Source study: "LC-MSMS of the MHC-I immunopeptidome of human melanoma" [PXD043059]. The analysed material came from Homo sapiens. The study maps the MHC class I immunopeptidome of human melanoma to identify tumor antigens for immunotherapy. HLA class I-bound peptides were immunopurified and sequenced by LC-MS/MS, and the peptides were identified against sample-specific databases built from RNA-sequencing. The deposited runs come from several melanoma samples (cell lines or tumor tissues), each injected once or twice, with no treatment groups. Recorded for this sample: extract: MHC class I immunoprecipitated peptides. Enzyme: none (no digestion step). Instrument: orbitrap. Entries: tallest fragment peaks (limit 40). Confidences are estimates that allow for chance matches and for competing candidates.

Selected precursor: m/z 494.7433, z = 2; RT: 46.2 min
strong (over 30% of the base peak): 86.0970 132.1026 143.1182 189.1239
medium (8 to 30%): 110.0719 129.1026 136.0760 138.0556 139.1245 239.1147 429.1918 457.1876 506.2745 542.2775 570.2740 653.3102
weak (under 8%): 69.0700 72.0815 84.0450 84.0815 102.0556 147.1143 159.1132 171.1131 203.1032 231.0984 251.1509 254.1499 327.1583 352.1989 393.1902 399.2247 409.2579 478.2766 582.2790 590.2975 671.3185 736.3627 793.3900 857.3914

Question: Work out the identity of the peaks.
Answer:
mz,ion
86.0970,imm. L/I
132.1026,y1
189.1239,y2
457.1876,b4
570.2740,b5
542.2775,a5
429.1918,b8++
506.2745,b5-CH4SO
653.3102,b6-H2O
239.1147,TH internal
110.0719,imm. H
671.3185,b6
352.1989,THI internal
102.0556,imm. E
327.1583,b6-H2O++
171.1131,y2-H2O
84.0450,imm. E-H2O
231.0984,TE internal
251.1509,HI internal
393.1902,b4-CH4SO
793.3900,b8-CH4SO
203.1032,TE-CO internal
736.3627,b7-CH4SO
857.3914,b8

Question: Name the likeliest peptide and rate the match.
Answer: AM(ox)THITEGI [firm, 99%]

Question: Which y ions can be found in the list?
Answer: y1 and y2.

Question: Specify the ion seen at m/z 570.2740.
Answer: m/z 570.2740, ion b5, the first 5 residues (AMTHI), charge 1+.

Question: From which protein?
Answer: Testis-expressed protein 10 (TEX10, Q9NXF1), residues 148 to 156.

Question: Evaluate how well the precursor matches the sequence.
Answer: m/z (calc) = 494.7420; error = +2.5 ppm.